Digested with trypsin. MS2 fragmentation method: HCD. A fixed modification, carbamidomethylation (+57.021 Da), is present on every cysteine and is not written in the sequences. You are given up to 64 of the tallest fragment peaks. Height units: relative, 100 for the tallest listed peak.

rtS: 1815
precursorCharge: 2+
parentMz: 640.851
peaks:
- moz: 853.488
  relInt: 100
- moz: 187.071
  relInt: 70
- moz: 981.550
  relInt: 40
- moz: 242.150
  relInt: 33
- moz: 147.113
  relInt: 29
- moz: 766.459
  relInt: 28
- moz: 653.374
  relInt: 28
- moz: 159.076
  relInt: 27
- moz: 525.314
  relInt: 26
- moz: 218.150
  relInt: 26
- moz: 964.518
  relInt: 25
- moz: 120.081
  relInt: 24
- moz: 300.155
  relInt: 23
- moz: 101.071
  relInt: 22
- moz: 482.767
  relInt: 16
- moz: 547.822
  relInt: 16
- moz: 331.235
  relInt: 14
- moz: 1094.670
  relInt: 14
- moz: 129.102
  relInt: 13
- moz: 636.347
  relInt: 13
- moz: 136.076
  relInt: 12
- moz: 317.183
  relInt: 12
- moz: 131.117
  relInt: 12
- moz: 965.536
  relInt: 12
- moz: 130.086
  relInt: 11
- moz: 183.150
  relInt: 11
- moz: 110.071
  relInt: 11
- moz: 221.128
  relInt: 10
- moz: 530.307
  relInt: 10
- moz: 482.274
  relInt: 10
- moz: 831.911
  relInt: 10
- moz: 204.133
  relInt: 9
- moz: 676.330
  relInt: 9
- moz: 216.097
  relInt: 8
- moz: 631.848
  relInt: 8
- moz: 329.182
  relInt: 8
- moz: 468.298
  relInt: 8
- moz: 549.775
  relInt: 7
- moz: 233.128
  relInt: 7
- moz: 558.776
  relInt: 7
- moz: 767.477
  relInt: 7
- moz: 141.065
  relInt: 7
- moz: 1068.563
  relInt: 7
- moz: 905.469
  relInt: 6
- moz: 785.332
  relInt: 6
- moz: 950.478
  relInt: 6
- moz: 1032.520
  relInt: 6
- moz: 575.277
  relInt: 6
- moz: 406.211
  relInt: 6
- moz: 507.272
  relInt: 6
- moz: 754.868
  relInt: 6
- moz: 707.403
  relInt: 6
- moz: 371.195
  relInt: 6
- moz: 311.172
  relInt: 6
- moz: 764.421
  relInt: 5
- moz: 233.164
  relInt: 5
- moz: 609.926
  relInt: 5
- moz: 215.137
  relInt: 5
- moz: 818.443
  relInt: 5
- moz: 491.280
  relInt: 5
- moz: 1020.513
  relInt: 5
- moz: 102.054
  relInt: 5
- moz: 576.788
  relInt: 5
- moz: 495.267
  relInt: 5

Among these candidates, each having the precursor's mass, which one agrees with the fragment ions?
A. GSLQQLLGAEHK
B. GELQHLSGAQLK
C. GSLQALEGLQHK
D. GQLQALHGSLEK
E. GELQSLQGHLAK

Option E, GELQSLQGHLAK. The number of matched b and y ions is 1 for A, 7 for B, 2 for C, 1 for D and 14 for E.

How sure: confident
Explained peaks: 853.488 y8 | 187.071 b2 | 981.550 y9 | 242.150 internal LQ | 147.113 y1 | 766.459 y7 | 653.374 y6 | 159.076 a2 | 525.314 y5 | 218.150 y2 | 964.518 y9-NH3 | 300.155 b3 | 101.071 imm Q | 482.767 y9-NH3++ | 547.822 y10++ | 331.235 y3 | 129.102 y1-H2O | 636.347 y6-NH3 | 130.086 y1-NH3 | 110.071 imm H | 482.274 y9-H2O++ | 216.097 internal QS | 631.848 prec-H2O++ | 329.182 internal LQS | 468.298 y4 | 950.478 b9 | 371.195 internal ELQ | 311.172 internal LQS-H2O | 491.280 y9++ | 102.054 imm E